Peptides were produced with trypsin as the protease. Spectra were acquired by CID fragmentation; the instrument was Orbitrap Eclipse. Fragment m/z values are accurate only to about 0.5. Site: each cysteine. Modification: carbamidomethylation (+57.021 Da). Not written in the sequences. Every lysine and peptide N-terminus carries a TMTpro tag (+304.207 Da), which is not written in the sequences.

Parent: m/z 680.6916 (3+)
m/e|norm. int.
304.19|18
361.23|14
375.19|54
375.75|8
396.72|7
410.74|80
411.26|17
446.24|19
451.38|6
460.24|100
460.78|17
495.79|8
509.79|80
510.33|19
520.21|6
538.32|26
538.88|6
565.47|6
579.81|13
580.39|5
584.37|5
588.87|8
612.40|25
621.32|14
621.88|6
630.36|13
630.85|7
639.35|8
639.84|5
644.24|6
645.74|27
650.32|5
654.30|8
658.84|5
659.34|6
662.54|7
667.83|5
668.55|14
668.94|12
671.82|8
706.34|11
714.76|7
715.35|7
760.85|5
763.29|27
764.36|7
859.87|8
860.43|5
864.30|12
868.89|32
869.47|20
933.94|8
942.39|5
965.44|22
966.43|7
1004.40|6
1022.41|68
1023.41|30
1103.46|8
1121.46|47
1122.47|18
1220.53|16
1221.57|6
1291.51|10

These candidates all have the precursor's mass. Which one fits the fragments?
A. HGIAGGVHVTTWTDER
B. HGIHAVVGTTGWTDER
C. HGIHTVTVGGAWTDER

B, peptide HGIHAVVGTTGWTDER.

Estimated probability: 0.99
Assignments: 304.19 y2 | 520.21 y4 | 706.34 y5 | 763.29 y6 | 864.30 y7 | 965.44 y8 | 1022.41 y9 | 1121.46 y10 | 1220.53 y11 | 1291.51 y12 | 714.76 y13^2+ | 612.40 b3 | 375.19 b4^2+ | 410.74 b5^2+ | 460.24 b6^2+ | 509.79 b7^2+ | 538.32 b8^2+ | 588.87 b9^2+ | 639.35 b10^2+ | 667.83 b11^2+ | 760.85 b12^2+ | 868.89 b14^2+ | 1004.40 y9-18 | 1103.46 y10-18 | 630.36 b10-18^2+ | 658.84 b11-18^2+ | 859.87 b14-18^2+ | 584.37 a3 | 579.81 b9-18^2+ or b14^3+ | 764.36 y6 isotope | 966.43 y8 isotope | 1023.41 y9 isotope | 1122.47 y10 isotope | 1221.57 y11 isotope